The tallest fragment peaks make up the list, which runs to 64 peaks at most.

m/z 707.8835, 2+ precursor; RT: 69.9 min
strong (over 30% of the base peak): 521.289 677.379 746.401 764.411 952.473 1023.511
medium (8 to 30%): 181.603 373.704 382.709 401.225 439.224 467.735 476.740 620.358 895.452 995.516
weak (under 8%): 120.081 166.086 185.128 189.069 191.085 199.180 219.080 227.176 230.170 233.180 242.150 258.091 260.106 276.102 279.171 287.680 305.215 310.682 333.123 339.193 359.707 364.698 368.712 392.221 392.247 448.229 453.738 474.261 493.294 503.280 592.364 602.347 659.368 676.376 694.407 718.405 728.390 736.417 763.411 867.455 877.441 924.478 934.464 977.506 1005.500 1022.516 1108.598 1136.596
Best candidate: [+304.2071]-SEVGSMGALLF (99%)
Calculated monoisotopic mass: 1413.7498 Da
Precursor mass error: +1.8 ppm
Bond coverage: 10 of 10
Source protein: Protein transport protein Sec61 subunit alpha isoform 1 (Sec61a1, P61620)
Taxon: Mus musculus
Residues the ladder does not order: none
Ion assignments:
166.086 y1 +F
279.171 y2 +L
392.247 b1 +[+304.2071]-S
521.289 b2 +E
620.358 b3 +V
677.379 b4 +G
764.411 b5 +S
895.452 b6 +M
952.473 b7 +G
1023.511 b8 +A
1136.596 b9 +L
503.280 b2-18
602.347 b3-18
659.368 b4-18
746.401 b5-18
877.441 b6-18
934.464 b7-18
1005.500 b8-18
493.294 a2
592.364 a3
736.417 a5
867.455 a6
924.478 a7
995.516 a8
1108.598 a9
185.128 int. AL
189.069 int. MG
191.085 int. SM-28
199.180 int. LL-28
219.080 int. SM
227.176 int. LL
242.150 int. GAL
258.091 int. GSM-18
260.106 int. MGA
276.102 int. GSM
333.123 int. GSMG
120.081 imm(F)
305.215 whole tag

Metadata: The sample is from Mus musculus. Experimental condition: multiplex: pooled TMTpro-16plex channels of mixed experimental conditions. Digested with trypsin. Note that the data were acquired on Orbitrap Eclipse with HCD fragmentation.